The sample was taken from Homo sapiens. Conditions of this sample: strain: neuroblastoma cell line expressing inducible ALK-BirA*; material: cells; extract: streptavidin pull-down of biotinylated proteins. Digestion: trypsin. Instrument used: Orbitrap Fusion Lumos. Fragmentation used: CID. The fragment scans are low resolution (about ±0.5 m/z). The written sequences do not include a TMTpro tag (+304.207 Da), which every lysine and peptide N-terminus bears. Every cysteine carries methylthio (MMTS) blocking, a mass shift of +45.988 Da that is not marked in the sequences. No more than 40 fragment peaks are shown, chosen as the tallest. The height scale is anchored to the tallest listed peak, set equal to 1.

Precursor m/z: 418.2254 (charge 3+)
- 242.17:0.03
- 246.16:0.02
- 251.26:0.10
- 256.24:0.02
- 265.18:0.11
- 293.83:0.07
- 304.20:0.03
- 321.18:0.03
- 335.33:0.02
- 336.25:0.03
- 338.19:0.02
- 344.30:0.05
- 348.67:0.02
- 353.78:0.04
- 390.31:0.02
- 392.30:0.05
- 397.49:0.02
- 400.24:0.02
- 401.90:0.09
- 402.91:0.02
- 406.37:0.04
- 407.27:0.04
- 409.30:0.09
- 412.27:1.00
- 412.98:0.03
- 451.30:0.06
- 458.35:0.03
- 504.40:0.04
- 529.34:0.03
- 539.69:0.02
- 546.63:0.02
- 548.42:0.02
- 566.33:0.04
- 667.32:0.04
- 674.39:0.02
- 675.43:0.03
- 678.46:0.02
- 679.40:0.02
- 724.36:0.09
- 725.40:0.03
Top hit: SHGTDLYR
Estimated confidence: 99%
Other candidates: none
Mods: only the fixed ones
Molecular formula: C48[13C]7H86N14[15N]2O17
Theoretical neutral mass: 1251.6532 Da
Bonds covered: 6 of 7
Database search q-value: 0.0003
From protein: Corepressor interacting with RBPJ 1 (CIR1, Q86X95)
Protein positions: 423-430
Protein's organism: Homo sapiens
Assigned peaks: 265.18 [b2^2], 321.18 [y2-17], 338.19 [y2], 344.30 [b4^2], 392.30 [b1], 401.90 [b5^2], 412.27 [precursor-18^3], 451.30 [y3], 458.35 [b6^2], 529.34 [b2], 566.33 [y4], 667.32 [y5], 724.36 [y6], 725.40 [y6 isotope]